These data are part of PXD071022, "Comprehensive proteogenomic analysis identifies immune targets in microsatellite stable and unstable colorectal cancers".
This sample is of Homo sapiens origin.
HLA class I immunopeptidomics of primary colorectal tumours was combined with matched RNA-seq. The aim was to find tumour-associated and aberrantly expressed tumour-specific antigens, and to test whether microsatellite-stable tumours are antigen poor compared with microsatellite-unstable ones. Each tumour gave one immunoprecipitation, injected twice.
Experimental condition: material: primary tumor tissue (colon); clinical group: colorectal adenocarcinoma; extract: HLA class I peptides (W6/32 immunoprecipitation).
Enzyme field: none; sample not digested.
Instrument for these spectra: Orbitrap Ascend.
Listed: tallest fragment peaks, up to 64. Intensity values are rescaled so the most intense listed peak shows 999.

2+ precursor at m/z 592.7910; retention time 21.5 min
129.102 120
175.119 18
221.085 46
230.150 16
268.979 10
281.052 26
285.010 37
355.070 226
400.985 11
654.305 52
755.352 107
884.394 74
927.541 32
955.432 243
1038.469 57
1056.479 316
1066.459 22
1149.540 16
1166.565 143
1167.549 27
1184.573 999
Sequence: KTAETGYMQR
Estimated confidence: high
Next best: n/a
Modifications: none | Chemical formula: C49H81N15O17S | Error: +1.6 ppm | Intensity explained: 72% | Backbone bonds with an ion: 6 of 9 | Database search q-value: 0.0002 | Order not shown by the fragments: G6-Q9
Marked peaks:
m/z 1184.57: p
m/z 1056.48: y9
m/z 955.43: y8
m/z 755.35: y6
m/z 884.39: y7
m/z 1038.47: y9-18
m/z 654.31: y5
m/z 175.12: y1
m/z 230.15: b2